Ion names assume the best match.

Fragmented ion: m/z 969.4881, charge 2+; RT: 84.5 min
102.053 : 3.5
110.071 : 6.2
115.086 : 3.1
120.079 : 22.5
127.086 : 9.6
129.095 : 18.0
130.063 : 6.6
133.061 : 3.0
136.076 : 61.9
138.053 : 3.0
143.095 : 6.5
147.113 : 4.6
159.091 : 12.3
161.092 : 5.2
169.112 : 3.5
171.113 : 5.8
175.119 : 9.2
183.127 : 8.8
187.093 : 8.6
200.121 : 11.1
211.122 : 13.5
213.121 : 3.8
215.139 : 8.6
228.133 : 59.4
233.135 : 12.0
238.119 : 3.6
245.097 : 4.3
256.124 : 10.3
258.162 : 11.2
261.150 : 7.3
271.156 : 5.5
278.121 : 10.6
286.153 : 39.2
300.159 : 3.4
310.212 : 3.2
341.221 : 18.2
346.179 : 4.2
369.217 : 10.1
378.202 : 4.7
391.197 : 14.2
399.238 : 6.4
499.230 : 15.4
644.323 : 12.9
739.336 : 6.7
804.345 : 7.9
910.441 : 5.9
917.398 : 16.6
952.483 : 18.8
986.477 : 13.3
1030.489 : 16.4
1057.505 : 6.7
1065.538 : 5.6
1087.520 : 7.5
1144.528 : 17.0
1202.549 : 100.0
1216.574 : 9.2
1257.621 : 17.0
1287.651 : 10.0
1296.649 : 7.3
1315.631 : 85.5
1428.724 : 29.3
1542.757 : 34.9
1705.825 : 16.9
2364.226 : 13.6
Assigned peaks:
- b2, 286.15
- b3, 399.24
- b8, 986.48
- b9, 1087.52
- b10, 1202.55
- b11, 1315.63
- b12, 1428.72
- b13, 1542.76
- b14, 1705.83
- y1-H2O, 102.05
- y2-H2O, 215.14
- y3-H2O, 378.20
- y11-H2O^2+, 644.32
- a2, 258.16
- internal-LN, 228.13
- internal-ILN, 341.22
- internal-LNY, 391.20
- H immonium, 110.07
- F immonium, 120.08
- Y immonium, 136.08
- W immonium, 159.09
Candidate sequences:
1. VWLSFTHDTDILNYLT [high]
Calculated monoisotopic mass: 1936.9571 Da
Error: +2.4 ppm
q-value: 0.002
Specificity: one end was not made by the enzyme
Residues whose order the peaks leave open: V1-W2, S4-D8, L15-T16

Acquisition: The digesting enzyme was trypsin.